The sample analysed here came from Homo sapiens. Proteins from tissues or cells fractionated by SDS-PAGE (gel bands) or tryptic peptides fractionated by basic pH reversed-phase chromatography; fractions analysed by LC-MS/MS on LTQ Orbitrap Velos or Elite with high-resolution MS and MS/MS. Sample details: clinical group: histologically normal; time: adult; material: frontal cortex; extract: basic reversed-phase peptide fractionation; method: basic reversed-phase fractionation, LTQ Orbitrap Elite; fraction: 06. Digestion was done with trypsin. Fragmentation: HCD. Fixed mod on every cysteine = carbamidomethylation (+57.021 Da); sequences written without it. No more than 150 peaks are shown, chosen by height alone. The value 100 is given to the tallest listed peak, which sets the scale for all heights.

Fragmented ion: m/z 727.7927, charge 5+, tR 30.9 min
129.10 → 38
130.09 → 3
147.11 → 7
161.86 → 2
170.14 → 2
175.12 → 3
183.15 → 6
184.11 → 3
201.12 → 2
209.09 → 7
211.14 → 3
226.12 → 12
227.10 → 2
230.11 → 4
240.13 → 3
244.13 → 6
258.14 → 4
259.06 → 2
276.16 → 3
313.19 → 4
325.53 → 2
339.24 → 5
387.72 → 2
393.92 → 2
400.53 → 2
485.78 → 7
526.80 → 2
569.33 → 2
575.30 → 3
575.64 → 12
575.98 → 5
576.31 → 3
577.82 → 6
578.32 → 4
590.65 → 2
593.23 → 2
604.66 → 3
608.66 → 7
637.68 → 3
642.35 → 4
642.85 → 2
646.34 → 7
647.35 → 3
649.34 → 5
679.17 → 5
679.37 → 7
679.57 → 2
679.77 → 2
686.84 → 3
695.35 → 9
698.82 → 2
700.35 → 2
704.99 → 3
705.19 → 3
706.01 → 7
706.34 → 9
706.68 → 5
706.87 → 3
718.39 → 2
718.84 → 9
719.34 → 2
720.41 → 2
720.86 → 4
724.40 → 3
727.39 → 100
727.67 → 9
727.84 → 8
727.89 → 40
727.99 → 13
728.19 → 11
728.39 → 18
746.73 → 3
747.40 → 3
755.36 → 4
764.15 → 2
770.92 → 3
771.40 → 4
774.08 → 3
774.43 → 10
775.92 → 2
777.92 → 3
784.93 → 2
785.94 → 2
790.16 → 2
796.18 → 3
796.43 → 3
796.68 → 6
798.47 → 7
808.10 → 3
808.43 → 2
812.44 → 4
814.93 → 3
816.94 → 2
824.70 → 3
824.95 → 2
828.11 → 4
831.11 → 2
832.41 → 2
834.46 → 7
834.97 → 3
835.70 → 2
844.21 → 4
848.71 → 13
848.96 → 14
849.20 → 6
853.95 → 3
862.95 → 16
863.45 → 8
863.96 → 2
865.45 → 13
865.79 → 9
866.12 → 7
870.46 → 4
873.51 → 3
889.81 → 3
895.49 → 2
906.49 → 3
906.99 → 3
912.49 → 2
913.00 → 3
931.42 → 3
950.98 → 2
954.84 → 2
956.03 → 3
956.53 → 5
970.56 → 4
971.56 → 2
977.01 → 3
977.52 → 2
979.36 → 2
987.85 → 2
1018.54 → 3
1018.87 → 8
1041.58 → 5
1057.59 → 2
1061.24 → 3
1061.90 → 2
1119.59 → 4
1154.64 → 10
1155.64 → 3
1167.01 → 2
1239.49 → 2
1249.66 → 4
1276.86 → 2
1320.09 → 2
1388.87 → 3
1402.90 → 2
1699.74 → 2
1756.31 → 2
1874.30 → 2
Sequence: DKPIKTETKPSVTEKEVPSKEEPSPVKAEVAEK
Confidence in the match: 0.99
Formula: C159H268N40O56; Calculated mass: 3633.9353 Da; Backbone bonds with an ion: 21 of 32; Protein's organism: Homo sapiens; Neutral mass: 3633.927 Da
Peak annotations: y1 at 147.11 | y2 at 276.16 | y5 at 575.30 | y6 at 646.34 | y7 at 774.43 | y7(2+) at 387.72 | y8 at 873.51 | y9 at 970.56 | y9(2+) at 485.78 | y10 at 1057.59 | y11 at 1154.64 | y11(2+) at 577.82 | y12(2+) at 642.35 | y13(2+) at 706.87 | y14(2+) at 770.92 | y16(2+) at 862.95 | y16(3+) at 575.64 | y17(2+) at 912.49 | y17(3+) at 608.66 | y18(2+) at 977.01 | y24(3+) at 865.45 | y28(3+) at 1018.54 | y29(3+) at 1061.24 | y31(5+) at 679.17 | b2 at 244.13 | b7 at 812.44 | b9 at 1041.58 | b14(2+) at 777.92 | b16(2+) at 906.49 | b16(3+) at 604.66 | b17(2+) at 956.03 | b17(3+) at 637.68 | y1-H2O at 129.10 | y1-NH3 at 130.09 | y2-H2O at 258.14 | y16-H2O(2+) at 853.95 | b2-H2O at 226.12 | b2-NH3 at 227.10 | b8-H2O at 895.49 | a3 at 313.19 | precursor-NH3(5+) at 724.40 | internal KPI at 339.24 | internal PIKTE at 569.33 | y16(3+) iso1 at 575.98 | y16(3+) iso2 at 576.31 | y11(2+) iso1 at 578.32 | y12(2+) iso1 at 642.85 | y6 iso1 at 647.35 | y31(5+) iso1 at 679.37 | y31(5+) iso2 at 679.57 | y31(5+) iso3 at 679.77 | y16(2+) iso1 at 863.45 | y24(3+) iso1 at 865.79 | y24(3+) iso2 at 866.12 | b16(2+) iso1 at 906.99 | y17(2+) iso1 at 913.00 | b17(2+) iso1 at 956.53 | y9 iso1 at 971.56 | y18(2+) iso1 at 977.52 | y28(3+) iso1 at 1018.87 | y11 iso1 at 1155.64